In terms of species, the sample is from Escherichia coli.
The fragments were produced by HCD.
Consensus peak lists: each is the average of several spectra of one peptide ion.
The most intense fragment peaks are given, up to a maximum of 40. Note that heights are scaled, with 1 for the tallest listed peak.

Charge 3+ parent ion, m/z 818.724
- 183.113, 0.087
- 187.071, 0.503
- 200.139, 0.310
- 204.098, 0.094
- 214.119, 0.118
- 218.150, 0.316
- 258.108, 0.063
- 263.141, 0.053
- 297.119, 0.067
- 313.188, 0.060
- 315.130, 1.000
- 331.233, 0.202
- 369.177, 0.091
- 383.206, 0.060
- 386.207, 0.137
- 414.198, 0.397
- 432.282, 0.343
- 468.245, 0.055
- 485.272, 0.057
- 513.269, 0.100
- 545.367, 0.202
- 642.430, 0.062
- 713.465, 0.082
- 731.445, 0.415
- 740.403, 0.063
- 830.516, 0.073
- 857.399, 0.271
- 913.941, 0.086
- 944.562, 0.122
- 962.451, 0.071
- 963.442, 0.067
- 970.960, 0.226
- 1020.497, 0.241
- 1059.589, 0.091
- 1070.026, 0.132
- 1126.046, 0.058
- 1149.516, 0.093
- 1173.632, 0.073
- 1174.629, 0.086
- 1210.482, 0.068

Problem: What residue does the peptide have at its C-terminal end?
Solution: Lysine [K].

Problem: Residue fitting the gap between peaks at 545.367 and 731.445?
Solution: The two peaks differ by 186.078; this matches tryptophan (W), residue mass 186.079.

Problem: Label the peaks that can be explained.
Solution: [(218.150, "y2"), (331.233, "y3"), (432.282, "y4"), (545.367, "y5"), (731.445, "y6"), (830.516, "y7"), (187.071, "b2"), (315.130, "b3"), (414.198, "b4"), (513.269, "b5"), (1149.516, "b11"), (200.139, "y2-H2O"), (962.451, "y17-H2O(2+)"), (1126.046, "y20-NH3(2+)"), (297.119, "b3-H2O"), (386.207, "a4"), (485.272, "a5"), (214.119, "int. VN"), (258.108, "int. EQ"), (313.188, "int. VVN")]

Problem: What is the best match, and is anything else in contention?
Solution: GEQVVNIGSQDMNDDVWLTLAK, carrying a sodium ion in place of a proton (+21.982 Da) at an undetermined site
Confidence: 99%
Alternative assignments: none close

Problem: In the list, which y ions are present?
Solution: y2, y3, y4, y5, y6 and y7.